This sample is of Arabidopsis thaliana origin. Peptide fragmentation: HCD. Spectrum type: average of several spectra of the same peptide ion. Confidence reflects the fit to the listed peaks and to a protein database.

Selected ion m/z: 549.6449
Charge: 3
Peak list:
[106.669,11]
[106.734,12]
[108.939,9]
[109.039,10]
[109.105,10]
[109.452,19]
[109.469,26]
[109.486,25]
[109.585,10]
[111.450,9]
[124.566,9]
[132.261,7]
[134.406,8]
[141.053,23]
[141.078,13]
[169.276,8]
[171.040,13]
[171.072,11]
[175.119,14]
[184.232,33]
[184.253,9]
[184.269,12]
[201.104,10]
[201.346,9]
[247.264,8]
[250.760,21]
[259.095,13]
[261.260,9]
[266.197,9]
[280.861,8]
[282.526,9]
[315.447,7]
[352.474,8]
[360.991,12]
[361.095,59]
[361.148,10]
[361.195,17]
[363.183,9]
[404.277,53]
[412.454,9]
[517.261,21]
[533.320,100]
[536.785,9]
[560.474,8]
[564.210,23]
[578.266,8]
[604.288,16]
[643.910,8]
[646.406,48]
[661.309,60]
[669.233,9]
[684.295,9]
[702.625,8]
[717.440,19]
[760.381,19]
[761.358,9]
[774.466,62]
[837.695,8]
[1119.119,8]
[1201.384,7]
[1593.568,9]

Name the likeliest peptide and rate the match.
#1 (+304.21)-VELAGLVGSGPMGR (0.99)

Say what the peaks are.
y1 = 175.119 | y3 = 363.183 | b1 = 404.277 | y5 = 517.261 | b2 = 533.320 | y6 = 604.288 | b3 = 646.406 | y7 = 661.309 | b4 = 717.440 | y8 = 760.381 | b5 = 774.466